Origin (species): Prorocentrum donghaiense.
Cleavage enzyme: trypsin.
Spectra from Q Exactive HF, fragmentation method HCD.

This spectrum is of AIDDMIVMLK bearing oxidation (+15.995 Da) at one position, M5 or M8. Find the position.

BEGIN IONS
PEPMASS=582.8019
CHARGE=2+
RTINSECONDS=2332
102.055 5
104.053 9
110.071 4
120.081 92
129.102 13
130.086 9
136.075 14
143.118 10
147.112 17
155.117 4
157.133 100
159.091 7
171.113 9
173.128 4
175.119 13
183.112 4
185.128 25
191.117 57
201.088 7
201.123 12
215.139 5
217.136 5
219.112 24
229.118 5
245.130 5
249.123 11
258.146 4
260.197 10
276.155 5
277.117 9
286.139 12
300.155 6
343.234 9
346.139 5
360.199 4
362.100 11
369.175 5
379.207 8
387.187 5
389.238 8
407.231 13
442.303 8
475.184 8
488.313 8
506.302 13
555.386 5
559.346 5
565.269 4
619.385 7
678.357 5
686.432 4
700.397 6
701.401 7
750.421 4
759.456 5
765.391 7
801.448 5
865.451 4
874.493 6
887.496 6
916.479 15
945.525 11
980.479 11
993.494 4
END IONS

The modification is placed on M8, which gives AIDDMIVM[+15.9949]LK. Agreement with y3 at 407.231, y4 at 506.302 and y5 at 619.385 is found for M8 but not for M5.

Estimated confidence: 99%
Fragment assignments:
157.133: a2
185.128: b2
147.112: y1
916.479: y8-CH4SO
506.302: y4
129.102: y1-H2O
407.231: y3
980.479: y8
362.100: DDM internal
260.197: y2
130.086: y1-NH3
343.234: y3-CH4SO
104.053: M immonium
442.303: y4-CH4SO
475.184: IDDM internal
619.385: y5
300.155: b3
555.386: y5-CH4SO
801.448: y7-CH4SO
750.421: y6
865.451: y7